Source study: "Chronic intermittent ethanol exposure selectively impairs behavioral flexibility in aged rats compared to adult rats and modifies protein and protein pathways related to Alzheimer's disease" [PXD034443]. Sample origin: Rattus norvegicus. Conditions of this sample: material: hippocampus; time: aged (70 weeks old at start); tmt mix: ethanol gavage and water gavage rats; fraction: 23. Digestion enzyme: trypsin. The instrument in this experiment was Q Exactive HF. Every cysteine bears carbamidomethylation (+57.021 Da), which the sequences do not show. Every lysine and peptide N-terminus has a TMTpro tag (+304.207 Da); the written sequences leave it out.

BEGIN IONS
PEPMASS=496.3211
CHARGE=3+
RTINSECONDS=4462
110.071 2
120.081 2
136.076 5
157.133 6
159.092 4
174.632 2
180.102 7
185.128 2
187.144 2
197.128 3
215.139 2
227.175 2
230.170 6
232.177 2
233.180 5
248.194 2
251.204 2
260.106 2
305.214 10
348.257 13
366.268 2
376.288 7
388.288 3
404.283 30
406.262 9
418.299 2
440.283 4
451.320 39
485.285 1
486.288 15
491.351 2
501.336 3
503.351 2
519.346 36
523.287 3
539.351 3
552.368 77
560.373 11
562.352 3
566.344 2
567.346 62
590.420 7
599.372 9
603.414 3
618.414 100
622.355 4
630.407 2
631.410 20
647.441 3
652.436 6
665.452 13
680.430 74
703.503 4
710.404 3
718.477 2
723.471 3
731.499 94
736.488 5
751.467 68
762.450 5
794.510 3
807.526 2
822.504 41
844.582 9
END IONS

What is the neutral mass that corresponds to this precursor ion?
1485.941 Da = 3 × (m/z − 1.00728).

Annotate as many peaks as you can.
{"y1 +K": 451.320, "y2 +T": 552.368, "y3 +I": 665.452, "y4 +A": 736.488, "y5 +A": 807.526, "b1 +V": 404.283, "b2 +Y": 567.346, "b3 +L": 680.430, "b4 +A": 751.467, "b5 +A": 822.504, "y3-H2O": 647.441, "y4-H2O": 718.477, "a1": 376.288, "a2": 539.351, "a3": 652.436, "a4": 723.471, "a5": 794.510, "LA-CO internal": 157.133, "LA internal": 185.128, "IT-CO internal": 187.144, "IT-H2O internal": 197.128, "IT internal": 215.139, "Imm-Y": 136.076, "cleaved tag": 305.214}

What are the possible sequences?
* VYLAAITK (prob. 99%)

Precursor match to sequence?
Calculation gives m/z 496.3211, hence an error of -0.1 ppm.

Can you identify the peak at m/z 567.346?
The ion observed at m/z 567.346 is b2. It represents the first 2 residues (VY), charge 1+.

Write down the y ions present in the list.
y1, y2, y3, y4 and y5.

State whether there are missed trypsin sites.
None.